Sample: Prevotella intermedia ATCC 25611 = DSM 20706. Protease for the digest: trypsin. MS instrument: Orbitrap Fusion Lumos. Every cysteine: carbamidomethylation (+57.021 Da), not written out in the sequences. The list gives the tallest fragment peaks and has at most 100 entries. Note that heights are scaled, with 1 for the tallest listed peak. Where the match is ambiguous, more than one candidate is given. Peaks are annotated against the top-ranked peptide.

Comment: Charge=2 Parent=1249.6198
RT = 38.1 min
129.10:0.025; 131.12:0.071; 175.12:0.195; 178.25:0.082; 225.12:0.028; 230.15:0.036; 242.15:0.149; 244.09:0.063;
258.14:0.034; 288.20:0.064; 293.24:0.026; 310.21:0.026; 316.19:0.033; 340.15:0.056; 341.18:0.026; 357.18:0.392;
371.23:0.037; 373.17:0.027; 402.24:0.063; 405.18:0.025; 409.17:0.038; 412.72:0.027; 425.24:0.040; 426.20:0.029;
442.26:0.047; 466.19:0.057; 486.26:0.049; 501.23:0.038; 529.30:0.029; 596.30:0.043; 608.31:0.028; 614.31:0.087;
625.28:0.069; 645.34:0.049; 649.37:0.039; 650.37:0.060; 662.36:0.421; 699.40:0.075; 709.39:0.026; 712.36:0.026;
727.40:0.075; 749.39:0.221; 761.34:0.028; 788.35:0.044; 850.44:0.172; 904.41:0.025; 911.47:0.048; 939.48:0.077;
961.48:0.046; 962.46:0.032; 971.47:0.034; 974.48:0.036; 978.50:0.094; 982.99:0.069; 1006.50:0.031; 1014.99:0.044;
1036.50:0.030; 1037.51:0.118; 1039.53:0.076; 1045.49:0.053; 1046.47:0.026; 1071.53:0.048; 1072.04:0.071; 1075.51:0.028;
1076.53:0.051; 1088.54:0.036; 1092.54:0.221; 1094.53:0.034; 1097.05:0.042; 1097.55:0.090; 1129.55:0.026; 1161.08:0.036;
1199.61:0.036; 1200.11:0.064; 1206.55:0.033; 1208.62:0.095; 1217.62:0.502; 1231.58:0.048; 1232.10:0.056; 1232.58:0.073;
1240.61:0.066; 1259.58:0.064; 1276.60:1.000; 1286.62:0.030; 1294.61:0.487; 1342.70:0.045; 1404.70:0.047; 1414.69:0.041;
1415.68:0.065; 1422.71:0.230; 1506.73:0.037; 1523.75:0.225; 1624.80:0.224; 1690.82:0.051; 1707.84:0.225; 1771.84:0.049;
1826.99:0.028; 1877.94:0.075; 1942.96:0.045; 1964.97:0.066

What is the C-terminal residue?
Arginine (R)

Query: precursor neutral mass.
2497.225 Da, calculated as (m/z − 1.00728) × 2.

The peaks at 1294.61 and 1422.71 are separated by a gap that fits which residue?
Difference 128.10, in line with lysine (K) (residue mass 128.09).

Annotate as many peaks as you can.
175.12 y1+ +R
288.20 y2+ +L
402.24 y3+ +N
662.36 y5+ +PY
749.39 y6+ +S
850.44 y7+ +T
978.50 y8+ +Q
1092.54 y9+ +N
1294.61 y10+ +W(ox)
1422.71 y11+ +K
1523.75 y12+ +T
1624.80 y13+ +T
1771.84 y14+ +M(ox)
971.47 y16++ +GL
1014.99 y17++ +S
1071.53 y18++ +L
242.15 b2+ +LQ
357.18 b3+ +D
614.31 b6+ +LSG
727.40 b7+ +L
1076.53 b10+ +M(ox)TT
645.34 y5-NH3+
961.48 y8-NH3+
1075.51 y9-NH3+
1276.60 y10-H2O+
1404.70 y11-H2O+
1506.73 y12-NH3+
1707.84 y14-CH4SO+
1877.94 y16-CH4SO+
939.48 y16-CH4SO++
962.46 y16-H2O++
1964.97 y17-CH4SO+
982.99 y17-CH4SO++
1039.53 y18-CH4SO++
225.12 b2-NH3+
340.15 b3-NH3+
596.30 b6-H2O+
709.39 b7-H2O+
911.47 b9-CH4SO+
1342.70 b12-CH4SO+
699.40 a7+
1217.62 prec-CH4SO++
1240.61 prec-H2O++
230.15 internal TK
244.09 internal QD
258.14 internal LSG
371.23 internal LSGL
373.17 internal DLSG
405.18 internal SGLM(ox)
1072.04 y18++ isotope

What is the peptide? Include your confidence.
LQDLSGLM(ox)TTKW(ox)NQTSPYNLR 0.90

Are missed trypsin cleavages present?
Yes, 1; the enzyme did not cut after K11.